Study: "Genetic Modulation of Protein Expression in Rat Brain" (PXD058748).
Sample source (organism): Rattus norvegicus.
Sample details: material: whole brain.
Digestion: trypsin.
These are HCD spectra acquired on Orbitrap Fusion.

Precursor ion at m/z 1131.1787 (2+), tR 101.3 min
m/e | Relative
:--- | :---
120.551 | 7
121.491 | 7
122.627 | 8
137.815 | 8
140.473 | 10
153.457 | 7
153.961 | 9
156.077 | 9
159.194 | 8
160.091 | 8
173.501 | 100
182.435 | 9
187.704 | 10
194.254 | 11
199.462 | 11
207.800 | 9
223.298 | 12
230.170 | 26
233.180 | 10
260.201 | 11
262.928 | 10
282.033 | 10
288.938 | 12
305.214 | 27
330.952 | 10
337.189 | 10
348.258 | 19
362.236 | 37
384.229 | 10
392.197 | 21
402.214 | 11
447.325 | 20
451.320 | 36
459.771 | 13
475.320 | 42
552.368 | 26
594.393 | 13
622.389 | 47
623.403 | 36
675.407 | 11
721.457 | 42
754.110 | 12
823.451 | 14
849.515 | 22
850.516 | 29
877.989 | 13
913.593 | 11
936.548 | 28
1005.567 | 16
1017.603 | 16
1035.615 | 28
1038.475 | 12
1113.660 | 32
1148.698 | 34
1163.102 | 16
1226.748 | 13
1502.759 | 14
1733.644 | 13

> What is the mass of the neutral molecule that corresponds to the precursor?
Mass (neutral) 2260.343 Da, computed as (m/z − 1.00728) × 2.

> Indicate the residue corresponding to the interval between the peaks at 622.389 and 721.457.
The distance between the peaks is 99.068, which fits the residue mass of valine (V), 99.068.

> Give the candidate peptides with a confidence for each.
[+304.2071]-GIFVQSVLPFFVATK[+304.2071], confident, 99%

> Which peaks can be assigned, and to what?
622.389 b3 | 475.320 b2 | 721.457 b4 | 362.236 b1 | 451.320 y1 | 623.403 y3 | 1148.698 b8 | 1113.660 y7 | 1035.615 b7 | 936.548 b6 | 305.214 intact tag | 552.368 y2 | 849.515 b5 | 392.197 PFF internal | 447.325 a2 | 1017.603 b7-H2O | 1226.748 y8 | 594.393 a3

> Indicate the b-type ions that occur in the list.
b1, b2, b3, b4, b5, b6, b7 and b8.

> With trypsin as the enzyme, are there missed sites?
No, none.